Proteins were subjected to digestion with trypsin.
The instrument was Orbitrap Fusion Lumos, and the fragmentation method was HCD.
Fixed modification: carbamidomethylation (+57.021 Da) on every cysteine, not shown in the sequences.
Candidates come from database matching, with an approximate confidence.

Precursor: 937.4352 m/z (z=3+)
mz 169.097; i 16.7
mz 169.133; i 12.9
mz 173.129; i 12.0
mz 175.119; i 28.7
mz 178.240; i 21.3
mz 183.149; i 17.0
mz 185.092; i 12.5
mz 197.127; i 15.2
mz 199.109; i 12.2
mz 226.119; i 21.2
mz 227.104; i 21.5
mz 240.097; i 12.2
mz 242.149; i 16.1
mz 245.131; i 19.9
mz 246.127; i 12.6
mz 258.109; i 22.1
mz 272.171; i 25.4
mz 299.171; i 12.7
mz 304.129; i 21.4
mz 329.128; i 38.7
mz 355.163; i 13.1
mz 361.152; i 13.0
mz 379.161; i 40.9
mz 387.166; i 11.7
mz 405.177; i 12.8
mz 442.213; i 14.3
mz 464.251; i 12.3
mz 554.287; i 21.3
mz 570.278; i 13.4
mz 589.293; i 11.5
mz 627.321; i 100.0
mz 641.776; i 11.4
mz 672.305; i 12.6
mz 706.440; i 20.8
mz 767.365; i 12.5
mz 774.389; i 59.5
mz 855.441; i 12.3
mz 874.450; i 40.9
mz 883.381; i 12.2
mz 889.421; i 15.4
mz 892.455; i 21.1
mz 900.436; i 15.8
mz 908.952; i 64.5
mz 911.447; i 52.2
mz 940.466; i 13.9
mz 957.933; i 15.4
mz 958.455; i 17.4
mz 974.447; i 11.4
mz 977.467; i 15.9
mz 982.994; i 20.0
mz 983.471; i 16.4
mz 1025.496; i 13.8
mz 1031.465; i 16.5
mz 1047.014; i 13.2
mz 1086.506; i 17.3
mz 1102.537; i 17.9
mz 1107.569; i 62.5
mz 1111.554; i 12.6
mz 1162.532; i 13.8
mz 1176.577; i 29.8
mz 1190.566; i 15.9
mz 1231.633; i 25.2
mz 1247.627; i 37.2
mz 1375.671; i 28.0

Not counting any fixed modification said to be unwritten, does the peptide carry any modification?
Yes. Modification(s): phosphorylation on S15.

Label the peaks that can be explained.
175.119 = y1 +R; 272.171 = y2 +P; 627.321 = y6; 774.389 = y7 +F; 911.447 = y8 +H; 1107.569 = y10 +PV; 554.287 = y10^2; 957.933 = y17^2; 1031.465 = y18^2 +F; 379.161 = b4; 1247.627 = y12-H3PO4; 908.952 = y17-H3PO4^2; 1047.014 = y19-H3PO4^2; 304.129 = b3-H2O; 361.152 = b4-H2O; 169.097 = int PA; 169.133 = int PV-CO; 185.092 = int SP; 197.127 = int PV; 240.097 = int QE-H2O; 242.149 = int IQ; 245.131 = int FP; 258.109 = int QE; 299.171 = int GIQ; 329.128 = int PAC; 387.166 = int QEF-H2O; 405.177 = int QEF; 442.213 = int PACI

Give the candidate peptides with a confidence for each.
SSFGIQEFPACIQAS(ph)PVHFPNGSPR, probability 99%

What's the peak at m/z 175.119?
At m/z 175.119 the ion is y1, which denotes the last residue (R), charge 1+.

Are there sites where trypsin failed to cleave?
Zero missed sites.

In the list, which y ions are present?
y1, y2, y6, y7, y8, y10, y17 and y18.